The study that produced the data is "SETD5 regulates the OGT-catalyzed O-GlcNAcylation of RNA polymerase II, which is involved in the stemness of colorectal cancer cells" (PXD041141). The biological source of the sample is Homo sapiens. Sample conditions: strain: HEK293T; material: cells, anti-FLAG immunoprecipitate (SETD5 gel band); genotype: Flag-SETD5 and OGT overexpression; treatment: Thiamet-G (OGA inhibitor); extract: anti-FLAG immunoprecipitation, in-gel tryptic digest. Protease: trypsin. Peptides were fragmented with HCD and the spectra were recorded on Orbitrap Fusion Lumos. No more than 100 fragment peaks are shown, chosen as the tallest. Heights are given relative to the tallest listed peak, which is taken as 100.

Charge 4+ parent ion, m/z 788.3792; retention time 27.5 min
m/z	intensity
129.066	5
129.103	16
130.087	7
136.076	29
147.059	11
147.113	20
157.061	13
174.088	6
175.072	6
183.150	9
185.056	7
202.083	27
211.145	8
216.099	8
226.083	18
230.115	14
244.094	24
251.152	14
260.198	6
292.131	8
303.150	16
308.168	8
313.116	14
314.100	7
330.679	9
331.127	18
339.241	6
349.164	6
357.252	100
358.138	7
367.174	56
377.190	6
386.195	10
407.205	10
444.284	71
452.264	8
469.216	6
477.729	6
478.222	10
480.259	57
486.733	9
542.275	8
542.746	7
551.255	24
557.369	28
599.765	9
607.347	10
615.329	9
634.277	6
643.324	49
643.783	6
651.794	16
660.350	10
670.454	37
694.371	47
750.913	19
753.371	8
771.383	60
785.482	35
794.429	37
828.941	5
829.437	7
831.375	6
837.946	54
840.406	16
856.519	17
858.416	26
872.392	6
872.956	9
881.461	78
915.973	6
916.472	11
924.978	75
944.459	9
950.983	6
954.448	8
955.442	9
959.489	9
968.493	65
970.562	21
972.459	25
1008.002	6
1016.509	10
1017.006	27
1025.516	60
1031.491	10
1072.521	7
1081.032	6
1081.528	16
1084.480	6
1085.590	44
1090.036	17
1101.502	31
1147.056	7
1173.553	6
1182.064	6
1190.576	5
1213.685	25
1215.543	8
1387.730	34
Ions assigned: y3 357.252, y16++ 881.461, y17++ 924.978, y4 444.284, y18++ 968.493, y19++ 1025.516, b6 771.383, b4 480.259, b3 367.174, y15++ 837.946, b5 643.324, y12++ 694.371, y10 1085.590, y6 670.454, y14++ 794.429, y7 785.482, y12 1387.730, b9 1101.502, imm. Y 136.076, y5 557.369, int SN 202.083, y19-NH3++ 1017.006, b7 858.416, b8 972.459, y11 1213.685, int NE 244.094, b9++ 551.255, y9 970.562, y1 147.113, y13++ 750.913, int SNE 331.127, int NE-H2O 226.083, y20++ 1090.036, y8 856.519, b7-H2O 840.406, int C(pam)K 303.150, y1-H2O 129.103, b11++ 651.794, y20-NH3++ 1081.528, b2 230.115, int SNE-H2O 313.116, int HL 251.152, int SS-H2O 157.061, y17-NH3++ 916.472, b6++ 386.195, b8-NH3++ 478.222, y11++ 607.347, y19-H2O++ 1016.509, b8++ 486.733, b10-NH3++ 599.765, y16-NH3++ 872.956, a8 944.459, int PL-CO 183.150, y18-H2O++ 959.489, a5 615.329, b10 1215.543, a4 452.264, int QHLY 542.275, int YQ 292.131, b8-H2O 954.448, b6-H2O 753.371, int PL 211.145, int QS 216.099, y1-NH3 130.087, y15-NH3++ 829.437, int NEN 358.138, y21++ 1147.056, b9-NH3++ 542.746, y20-H2O++ 1081.032, b6-H2O++ 377.190, b8-H2O++ 477.729, int SS 175.072, y22-NH3++ 1182.064, b9-NH3 1084.480, y2 260.198, b3-H2O 349.164, int SN-CO 174.088, y3-H2O 339.241, y17-H2O++ 915.973, y22++ 1190.576, y15-H2O++ 828.941
First choice: TQHLYQSNENSSSSSIC(pam)KDNADLLSPLK
Confidence: highly likely
Competing matches: none
Monoisotopic mass: 3149.4935 Da
Error: -1.8 ppm
Share of listed intensity explained: 93%
Bonds covered: 26 of 27
Protein match: Histone-lysine N-methyltransferase SETD5 (SETD5, Q9C0A6)
Residues: 805-832
Organism: Homo sapiens
Observed mass: 3149.488 Da
Stretches of unproven order: T1-Q2